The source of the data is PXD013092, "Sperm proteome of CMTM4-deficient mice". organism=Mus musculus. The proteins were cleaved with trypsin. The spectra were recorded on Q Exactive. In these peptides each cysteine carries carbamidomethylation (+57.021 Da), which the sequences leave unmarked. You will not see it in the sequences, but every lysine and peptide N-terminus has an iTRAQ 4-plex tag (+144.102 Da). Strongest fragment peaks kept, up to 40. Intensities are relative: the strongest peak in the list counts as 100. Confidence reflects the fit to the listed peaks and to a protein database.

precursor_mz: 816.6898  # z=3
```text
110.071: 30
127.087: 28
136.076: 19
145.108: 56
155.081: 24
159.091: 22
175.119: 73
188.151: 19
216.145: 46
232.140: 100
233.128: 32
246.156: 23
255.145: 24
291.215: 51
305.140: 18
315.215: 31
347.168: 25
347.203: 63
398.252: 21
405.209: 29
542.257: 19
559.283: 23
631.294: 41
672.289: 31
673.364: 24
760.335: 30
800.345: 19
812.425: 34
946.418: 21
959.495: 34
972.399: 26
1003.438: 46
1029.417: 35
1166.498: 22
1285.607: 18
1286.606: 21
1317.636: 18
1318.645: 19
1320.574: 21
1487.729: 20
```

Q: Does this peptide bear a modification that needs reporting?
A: None.

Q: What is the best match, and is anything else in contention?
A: HTCEQGDGVGPYGWEFHDGR
Probability: 0.99

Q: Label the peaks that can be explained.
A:
Imm-H 110.07
int. GP-CO 127.09
Imm-Y 136.08
whole tag 145.11
int. GP 155.08
Imm-W 159.09
y_1 175.12
y_2 232.14
y_3 347.17
y_5 631.29
b_4 672.29
y_6 760.34
b_5 800.35
y_7 946.42
b_7 972.40
y_8 1003.44
b_8 1029.42
y_9 1166.50
y_11 1320.57

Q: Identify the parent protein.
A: Mannosyl-oligosaccharide glucosidase (Mogs, Q80UM7), residues 134 to 153.

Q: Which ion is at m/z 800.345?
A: m/z 800.345: b_5, the first 5 residues (HTCEQ), charge 1+.

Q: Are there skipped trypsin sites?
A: No missed cleavages.

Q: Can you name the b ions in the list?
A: b4, b5, b7 and b8.